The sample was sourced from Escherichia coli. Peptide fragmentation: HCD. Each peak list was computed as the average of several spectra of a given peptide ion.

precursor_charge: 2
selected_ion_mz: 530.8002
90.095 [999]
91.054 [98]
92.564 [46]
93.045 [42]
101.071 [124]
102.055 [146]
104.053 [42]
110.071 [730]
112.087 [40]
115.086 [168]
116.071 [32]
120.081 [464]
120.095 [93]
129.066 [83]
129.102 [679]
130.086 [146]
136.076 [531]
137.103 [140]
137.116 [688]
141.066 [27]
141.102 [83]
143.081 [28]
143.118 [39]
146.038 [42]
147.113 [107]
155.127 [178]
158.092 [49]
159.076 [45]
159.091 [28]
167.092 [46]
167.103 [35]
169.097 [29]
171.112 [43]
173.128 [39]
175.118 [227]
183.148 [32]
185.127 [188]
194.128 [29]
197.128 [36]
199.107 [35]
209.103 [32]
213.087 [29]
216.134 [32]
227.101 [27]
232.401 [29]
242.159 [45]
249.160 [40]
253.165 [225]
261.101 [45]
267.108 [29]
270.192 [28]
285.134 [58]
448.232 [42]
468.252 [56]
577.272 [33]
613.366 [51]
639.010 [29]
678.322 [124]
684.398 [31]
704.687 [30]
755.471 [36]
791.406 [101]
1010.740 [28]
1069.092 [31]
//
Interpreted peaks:
y1 +R: 175.118
y4 +AVC: 448.232
y5 +E: 577.272
y6 +T: 678.322
y7 +I: 791.406
b2 +LR: 270.192
b5 +ITE: 613.366
b6 +A: 684.398
y1-NH3: 158.092
y2-NH3: 261.101
b2-NH3: 253.165
imm. E: 102.055
imm. R-NH3: 112.087
Sequence: LRITEAVCR (prob. 0.90)
Modifications: none
Formula: C44H81N15O13S
Protein: Pyruvate kinase I (pykF, P0AD61)
Residues: 352-360